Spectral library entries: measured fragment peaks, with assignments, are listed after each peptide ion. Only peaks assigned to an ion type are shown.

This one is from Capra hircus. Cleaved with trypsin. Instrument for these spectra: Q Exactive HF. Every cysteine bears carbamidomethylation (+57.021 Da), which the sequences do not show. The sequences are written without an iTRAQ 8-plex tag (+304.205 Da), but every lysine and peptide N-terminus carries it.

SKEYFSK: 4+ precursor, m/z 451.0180
  685.418 -- 7 "y3"
  558.826 -- 11 "b4++"
  538.346 -- 36 "y2"
  520.339 -- 6 "y2-H2O"
  477.293 -- 84 "b3++"
  434.287 -- 4 "y1-NH3"
  412.772 -- 41 "b2++"
  403.768 -- 4 "b2-H2O++"
  392.241 -- 12 "b1"
  305.209 -- 30 "intact tag"
  226.161 -- 3 "y1++"
  136.076 -- 100 "immonium Y"
  102.055 -- 16 "immonium E"
P(correct): 99%

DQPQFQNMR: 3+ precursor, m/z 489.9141
  920.440 -- 12 "y7"
  823.389 -- 20 "y6"
  806.364 -- 26 "y6-NH3"
  695.330 -- 46 "y5"
  678.307 -- 4 "y5-NH3"
  520.299 -- 16 "a2"
  420.238 -- 100 "b1"
  403.176 -- 9 "y3-NH3"
  390.178 -- 4 "internal FQN"
  306.161 -- 8 "y2"
  305.210 -- 42 "intact tag"
  289.132 -- 5 "y2-NH3"
  175.119 -- 26 "y1"
  158.093 -- 6 "y1-NH3"
  104.053 -- 5 "immonium M"
  101.071 -- 32 "immonium Q"
P(correct): 99%